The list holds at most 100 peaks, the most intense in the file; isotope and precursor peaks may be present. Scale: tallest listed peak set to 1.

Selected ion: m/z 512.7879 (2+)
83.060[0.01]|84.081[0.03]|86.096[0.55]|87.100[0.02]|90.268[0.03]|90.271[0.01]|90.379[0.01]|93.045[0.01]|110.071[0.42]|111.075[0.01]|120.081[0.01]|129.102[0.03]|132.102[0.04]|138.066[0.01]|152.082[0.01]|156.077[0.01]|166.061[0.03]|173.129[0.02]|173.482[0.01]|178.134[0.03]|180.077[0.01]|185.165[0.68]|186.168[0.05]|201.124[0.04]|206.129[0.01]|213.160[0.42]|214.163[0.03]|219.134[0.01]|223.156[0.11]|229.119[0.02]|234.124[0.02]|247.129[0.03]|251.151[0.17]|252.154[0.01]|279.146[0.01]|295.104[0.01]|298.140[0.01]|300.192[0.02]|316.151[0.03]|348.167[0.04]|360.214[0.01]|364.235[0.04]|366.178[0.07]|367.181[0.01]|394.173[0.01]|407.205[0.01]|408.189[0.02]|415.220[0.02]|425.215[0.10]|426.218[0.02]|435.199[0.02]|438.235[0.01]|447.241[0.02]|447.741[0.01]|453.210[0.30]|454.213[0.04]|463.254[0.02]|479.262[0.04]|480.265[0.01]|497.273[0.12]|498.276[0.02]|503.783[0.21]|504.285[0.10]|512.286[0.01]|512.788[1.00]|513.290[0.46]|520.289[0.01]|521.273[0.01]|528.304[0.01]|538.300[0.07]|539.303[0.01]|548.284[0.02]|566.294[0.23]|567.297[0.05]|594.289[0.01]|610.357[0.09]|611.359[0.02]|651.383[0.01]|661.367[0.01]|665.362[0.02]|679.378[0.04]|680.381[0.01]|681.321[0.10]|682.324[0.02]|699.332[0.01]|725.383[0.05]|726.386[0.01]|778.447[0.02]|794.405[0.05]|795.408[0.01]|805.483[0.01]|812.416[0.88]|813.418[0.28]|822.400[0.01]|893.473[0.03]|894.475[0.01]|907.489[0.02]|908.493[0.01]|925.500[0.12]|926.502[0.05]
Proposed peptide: VLSDIHIDI (prob. 99%)
Modifications: none | Bond coverage: 8 of 8 | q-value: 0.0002 | From protein: Coatomer subunit beta (COPB1, P53618) | Position in protein: 818-826 | Stretches of unproven order: none
Matched peaks:
imm. L/I: 86.096
imm. L/I isotope: 87.100
imm. H: 110.071
imm. H isotope: 111.075
y1: 132.102
internal-LS-CO: 173.129
a2: 185.165
a2 isotope: 186.168
internal-LS: 201.124
b2: 213.160
b2 isotope: 214.163
internal-IH-CO: 223.156
y2-H2O: 229.119
y2: 247.129
internal-IH: 251.151
internal-IH isotope: 252.154
internal-LSD-H2O: 298.140
b3: 300.192
internal-LSD: 316.151
y3: 360.214
internal-IHI: 364.235
internal-DIH: 366.178
internal-DIH isotope: 367.181
b4: 415.220
b8-H2O^2+: 438.235
b8^2+: 447.241
b8^2+ isotope: 447.741
internal-SDIH: 453.210
internal-SDIH isotope: 454.213
y8^2+: 463.254
y4-H2O: 479.262
y4-H2O isotope: 480.265
y4: 497.273
y4 isotope: 498.276
prec-H2O^2+: 503.783
prec-H2O^2+ isotope: 504.285
prec^2+: 512.788
prec^2+ isotope: 513.290
b5: 528.304
y5: 610.357
y5 isotope: 611.359
b6: 665.362
y6: 725.383
y6 isotope: 726.386
b7: 778.447
y7-H2O: 794.405
y7-H2O isotope: 795.408
y7: 812.416
y7 isotope: 813.418
b8: 893.473
b8 isotope: 894.475
y8-H2O: 907.489
y8-H2O isotope: 908.493
y8: 925.500
y8 isotope: 926.502

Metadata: The material is from Homo sapiens. Recorded for this sample: run type: fraction series; strain: SK-N-MC expressing HLA-A*02:01; material: cells; health: Ewing sarcoma; treatment: interferon gamma; dose: 100 IU/mL; time: 24 h; extract: HLA class I peptides (bb7.2 immunoprecipitation); fraction: 6. Digestion enzyme: none used. Precursors were fragmented using HCD; instrument: Orbitrap Fusion.